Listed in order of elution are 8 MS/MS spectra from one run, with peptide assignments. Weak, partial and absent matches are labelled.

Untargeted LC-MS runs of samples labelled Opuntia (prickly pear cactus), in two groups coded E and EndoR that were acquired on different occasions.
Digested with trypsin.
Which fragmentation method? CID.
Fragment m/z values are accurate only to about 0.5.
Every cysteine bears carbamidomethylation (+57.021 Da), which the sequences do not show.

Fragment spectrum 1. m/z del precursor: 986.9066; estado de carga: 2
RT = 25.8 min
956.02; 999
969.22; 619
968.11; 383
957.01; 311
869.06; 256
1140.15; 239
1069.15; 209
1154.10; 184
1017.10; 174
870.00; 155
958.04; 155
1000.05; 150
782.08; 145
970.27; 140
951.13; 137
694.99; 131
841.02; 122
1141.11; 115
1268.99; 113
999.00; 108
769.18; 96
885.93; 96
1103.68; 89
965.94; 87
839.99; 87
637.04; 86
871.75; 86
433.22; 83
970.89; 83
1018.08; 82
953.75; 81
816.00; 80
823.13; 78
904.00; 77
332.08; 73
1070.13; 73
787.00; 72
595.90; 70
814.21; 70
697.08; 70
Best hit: TEDEQTEAISSSSEGCSR
Estimated confidence: good
Could also be: none
Intensity explained: 53%
Order not fixed by the main ion series: T1-E2, E4-E7, S13-R18
Annotated peaks: 694.99 = y6, 782.08 = y7, 814.21 = y15++, 816.00 = b7-NH3, 869.06 = y8, 870.00 = y8 13C, 871.75 = y16++, 885.93 = b8-H2O, 904.00 = b8, 956.02 = y9, 957.01 = y9 13C, 1000.05 = b9-NH3, 1017.10 = b9, 1018.08 = b9 13C, 1069.15 = y10, 1070.13 = y10 13C, 1140.15 = y11, 1141.11 = y11 13C

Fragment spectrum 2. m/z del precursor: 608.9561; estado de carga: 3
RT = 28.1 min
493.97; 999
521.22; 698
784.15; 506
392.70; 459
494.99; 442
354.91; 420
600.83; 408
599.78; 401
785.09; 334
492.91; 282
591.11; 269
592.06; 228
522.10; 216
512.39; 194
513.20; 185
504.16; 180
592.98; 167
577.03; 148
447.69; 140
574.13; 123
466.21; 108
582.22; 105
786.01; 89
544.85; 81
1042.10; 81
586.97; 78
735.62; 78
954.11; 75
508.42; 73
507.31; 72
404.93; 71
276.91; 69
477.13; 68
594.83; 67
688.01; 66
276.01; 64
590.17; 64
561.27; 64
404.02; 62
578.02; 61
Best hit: unknown

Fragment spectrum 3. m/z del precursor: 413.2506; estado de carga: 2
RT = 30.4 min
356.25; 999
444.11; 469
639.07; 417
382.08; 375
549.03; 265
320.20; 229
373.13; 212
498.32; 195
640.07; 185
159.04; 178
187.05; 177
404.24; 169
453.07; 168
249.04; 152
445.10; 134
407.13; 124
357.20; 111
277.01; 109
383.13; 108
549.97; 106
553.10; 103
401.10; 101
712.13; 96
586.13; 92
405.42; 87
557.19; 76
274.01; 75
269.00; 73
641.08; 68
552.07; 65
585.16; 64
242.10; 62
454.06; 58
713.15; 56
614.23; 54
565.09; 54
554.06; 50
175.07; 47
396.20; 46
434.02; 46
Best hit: not identified

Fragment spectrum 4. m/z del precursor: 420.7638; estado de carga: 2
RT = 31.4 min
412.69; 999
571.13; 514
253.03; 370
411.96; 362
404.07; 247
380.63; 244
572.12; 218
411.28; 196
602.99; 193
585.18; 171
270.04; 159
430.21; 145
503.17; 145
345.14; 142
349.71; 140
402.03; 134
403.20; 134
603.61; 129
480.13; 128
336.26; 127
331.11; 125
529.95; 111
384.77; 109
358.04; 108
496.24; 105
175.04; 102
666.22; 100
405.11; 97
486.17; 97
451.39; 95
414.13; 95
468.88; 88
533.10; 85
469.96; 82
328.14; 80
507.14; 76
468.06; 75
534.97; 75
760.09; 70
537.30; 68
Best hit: unknown

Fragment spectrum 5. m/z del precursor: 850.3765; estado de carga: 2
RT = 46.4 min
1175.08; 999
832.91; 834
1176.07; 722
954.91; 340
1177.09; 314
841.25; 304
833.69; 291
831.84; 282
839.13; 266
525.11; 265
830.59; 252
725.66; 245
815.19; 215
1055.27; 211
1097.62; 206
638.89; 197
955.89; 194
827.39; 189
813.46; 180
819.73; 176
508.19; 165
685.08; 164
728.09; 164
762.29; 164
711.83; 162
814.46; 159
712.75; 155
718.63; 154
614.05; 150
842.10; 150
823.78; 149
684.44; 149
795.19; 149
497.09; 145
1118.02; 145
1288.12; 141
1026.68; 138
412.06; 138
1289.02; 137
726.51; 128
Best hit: LANLIGYCCESDER
Estimated confidence: fair
Could also be: none
Annotated peaks: 412.06 = b4, 497.09 = a5, 508.19 = b5-NH3, 525.11 = b5, 728.09 = b7-NH3, 795.19 = y6, 841.25 = precursor-H2O++, 954.91 = y7, 955.89 = y7 13C, 1118.02 = y8, 1175.08 = y9, 1176.07 = y9 13C, 1288.12 = y10, 1289.02 = y10 13C

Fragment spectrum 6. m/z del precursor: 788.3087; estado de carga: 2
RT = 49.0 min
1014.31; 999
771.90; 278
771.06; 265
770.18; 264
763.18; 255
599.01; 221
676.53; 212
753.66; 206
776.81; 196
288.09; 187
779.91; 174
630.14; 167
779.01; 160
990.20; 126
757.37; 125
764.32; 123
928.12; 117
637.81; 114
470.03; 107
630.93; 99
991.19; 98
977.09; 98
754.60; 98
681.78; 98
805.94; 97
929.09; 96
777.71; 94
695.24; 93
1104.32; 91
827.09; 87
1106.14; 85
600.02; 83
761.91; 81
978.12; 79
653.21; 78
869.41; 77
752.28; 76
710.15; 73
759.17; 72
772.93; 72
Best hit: GEDCWTDIEYCK
Estimated confidence: good
Could also be: none
Intensity explained: 25%
Order not fixed by the main ion series: G1-D3, C4-W5, D7-I8, Y10-K12
Annotated peaks: 470.03 = y3, 599.01 = y4, 600.02 = y4 13C, 630.14 = b5-H2O, 637.81 = y9++, 695.24 = y10++ or y5-NH3, 779.01 = precursor-H2O++, 779.91 = precursor-NH3++, 827.09 = y6, 928.12 = y7, 977.09 = b8, 1106.14 = b9

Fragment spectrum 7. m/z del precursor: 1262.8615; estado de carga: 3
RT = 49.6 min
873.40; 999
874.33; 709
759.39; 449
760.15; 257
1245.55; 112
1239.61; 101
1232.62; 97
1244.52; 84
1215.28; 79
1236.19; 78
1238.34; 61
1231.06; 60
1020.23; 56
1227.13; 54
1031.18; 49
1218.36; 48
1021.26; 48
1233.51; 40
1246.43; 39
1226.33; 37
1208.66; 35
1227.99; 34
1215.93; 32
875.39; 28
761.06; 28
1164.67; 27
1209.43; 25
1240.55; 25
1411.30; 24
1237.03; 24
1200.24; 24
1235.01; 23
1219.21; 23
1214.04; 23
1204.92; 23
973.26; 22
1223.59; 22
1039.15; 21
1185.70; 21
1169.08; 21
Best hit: unknown

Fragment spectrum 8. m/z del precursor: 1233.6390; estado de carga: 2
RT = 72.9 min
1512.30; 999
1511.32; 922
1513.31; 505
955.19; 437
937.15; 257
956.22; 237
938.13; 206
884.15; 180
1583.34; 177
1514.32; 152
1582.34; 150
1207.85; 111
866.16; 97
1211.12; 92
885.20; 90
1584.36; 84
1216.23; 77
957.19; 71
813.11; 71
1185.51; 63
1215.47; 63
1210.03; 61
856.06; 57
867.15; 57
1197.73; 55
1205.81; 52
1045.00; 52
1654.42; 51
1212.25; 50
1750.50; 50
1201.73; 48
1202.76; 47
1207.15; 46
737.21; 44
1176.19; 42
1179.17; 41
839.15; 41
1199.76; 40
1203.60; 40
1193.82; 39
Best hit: none found